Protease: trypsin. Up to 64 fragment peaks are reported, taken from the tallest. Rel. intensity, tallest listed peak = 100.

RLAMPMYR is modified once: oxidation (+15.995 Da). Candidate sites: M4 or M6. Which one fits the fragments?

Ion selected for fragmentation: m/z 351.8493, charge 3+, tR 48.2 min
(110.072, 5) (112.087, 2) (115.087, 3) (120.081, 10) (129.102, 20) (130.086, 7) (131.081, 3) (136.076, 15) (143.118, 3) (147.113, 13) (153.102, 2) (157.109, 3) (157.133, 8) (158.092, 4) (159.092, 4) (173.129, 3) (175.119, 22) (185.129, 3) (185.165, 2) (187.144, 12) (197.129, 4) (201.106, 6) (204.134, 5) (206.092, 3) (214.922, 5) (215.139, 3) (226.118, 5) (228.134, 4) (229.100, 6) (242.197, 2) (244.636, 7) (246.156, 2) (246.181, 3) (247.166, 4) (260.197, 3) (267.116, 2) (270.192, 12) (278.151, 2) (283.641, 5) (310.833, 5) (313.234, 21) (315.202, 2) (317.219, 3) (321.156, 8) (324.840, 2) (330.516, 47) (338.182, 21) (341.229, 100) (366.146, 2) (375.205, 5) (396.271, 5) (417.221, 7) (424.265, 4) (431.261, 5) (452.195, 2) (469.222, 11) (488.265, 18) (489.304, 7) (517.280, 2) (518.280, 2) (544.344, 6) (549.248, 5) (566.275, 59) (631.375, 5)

Checked against y(3) at 469.222, b(4) at 488.265 and y(4) at 566.275: M4 fits, no fit for M6. The modification is on M4: RLAM[Oxidation]PMYR.

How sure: 99%
Labelled peaks: 175.119 y(1), 338.182 y(2), 469.222 y(3), 566.275 y(4), 283.641 y(4)²⁺, 270.192 b(2), 341.229 b(3), 488.265 b(4), 244.636 b(4)²⁺, 157.109 y(1)-H2O, 158.092 y(1)-NH3, 321.156 y(2)-NH3, 452.195 y(3)-NH3, 549.248 y(4)-NH3, 424.265 b(4)-CH4SO, 242.197 a(2), 313.234 a(3), 330.516 precursor-CH4SO³⁺, 157.133 int. LA-CO, 185.129 int. LA, 201.106 int. PM-CO, 229.100 int. PM, 112.087 immonium R-NH3, 136.076 immonium Y